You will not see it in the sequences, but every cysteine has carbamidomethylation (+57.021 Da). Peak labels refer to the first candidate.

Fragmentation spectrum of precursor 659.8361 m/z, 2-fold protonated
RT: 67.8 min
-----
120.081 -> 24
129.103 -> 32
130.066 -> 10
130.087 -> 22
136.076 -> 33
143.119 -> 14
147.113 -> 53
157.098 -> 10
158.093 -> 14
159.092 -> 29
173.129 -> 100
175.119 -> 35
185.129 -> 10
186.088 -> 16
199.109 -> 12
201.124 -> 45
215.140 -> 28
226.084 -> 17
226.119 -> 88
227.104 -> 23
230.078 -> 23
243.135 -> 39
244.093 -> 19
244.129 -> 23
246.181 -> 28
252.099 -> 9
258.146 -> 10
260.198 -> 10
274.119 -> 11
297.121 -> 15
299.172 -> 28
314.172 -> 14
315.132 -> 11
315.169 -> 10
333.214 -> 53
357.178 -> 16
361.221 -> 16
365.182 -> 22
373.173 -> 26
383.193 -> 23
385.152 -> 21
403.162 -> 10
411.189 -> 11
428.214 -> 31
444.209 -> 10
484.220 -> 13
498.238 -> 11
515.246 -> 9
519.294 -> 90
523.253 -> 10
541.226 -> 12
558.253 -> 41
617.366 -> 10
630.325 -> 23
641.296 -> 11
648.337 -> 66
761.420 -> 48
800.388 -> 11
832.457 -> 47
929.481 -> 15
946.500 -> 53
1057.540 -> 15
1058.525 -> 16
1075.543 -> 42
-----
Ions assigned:
m/z 147.113: y1 +K
m/z 246.181: y2 +V
m/z 333.214: y3 +S
m/z 519.294: y4 +W
m/z 648.337: y5 +E
m/z 761.420: y6 +I
m/z 832.457: y7 +A
m/z 946.500: y8 +N
m/z 1075.543: y9 +E
m/z 244.129: b2 +(carb)-SL
m/z 373.173: b3 +E
m/z 558.253: b5 +NA
m/z 800.388: b7 +IE
m/z 129.103: y1-H2O
m/z 130.087: y1-NH3
m/z 630.325: y5-H2O
m/z 929.481: y8-NH3
m/z 1057.540: y9-H2O
m/z 1058.525: y9-NH3
m/z 226.119: b2-H2O
m/z 541.226: b5-NH3
m/z 158.093: internal NA-CO
m/z 185.129: internal AI
m/z 186.088: internal NA
m/z 215.140: internal LE-CO
m/z 226.084: internal EN-H2O
m/z 243.135: internal LE
m/z 244.093: internal EN
m/z 274.119: internal WS
m/z 297.121: internal ENA-H2O
m/z 299.172: internal NAI
m/z 314.172: internal AIE
m/z 315.132: internal ENA
m/z 357.178: internal LEN
m/z 385.152: internal EWS-H2O
m/z 403.162: internal EWS
m/z 428.214: internal LENA
m/z 159.092: W immonium
Possible sequences:
- (carb)-SLENAIEWSVK	very high, 99%
PTMs: carbamylation on the N-terminus; Theoretical neutral mass: 1317.6565 Da; Share of listed intensity explained: 69%; Source protein: Protein phosphatase methylesterase 1 (PPME1, Q9Y570); Protein's organism: Homo sapiens; Neutral mass: 1317.658 Da; Residues the ladder does not order: S1-L2

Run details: Sample origin: Homo sapiens. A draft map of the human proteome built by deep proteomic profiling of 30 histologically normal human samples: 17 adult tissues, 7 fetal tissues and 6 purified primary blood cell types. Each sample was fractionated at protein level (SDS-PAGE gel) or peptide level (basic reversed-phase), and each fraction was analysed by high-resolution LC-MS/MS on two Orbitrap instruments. Recorded for this sample: clinical group: histologically normal; time: adult; material: CD4+ T cells; extract: basic reversed-phase peptide fractionation; method: basic reversed-phase fractionation, LTQ Orbitrap Elite; fraction: 08. Digestion was done with trypsin. MS/MS fragmentation: HCD.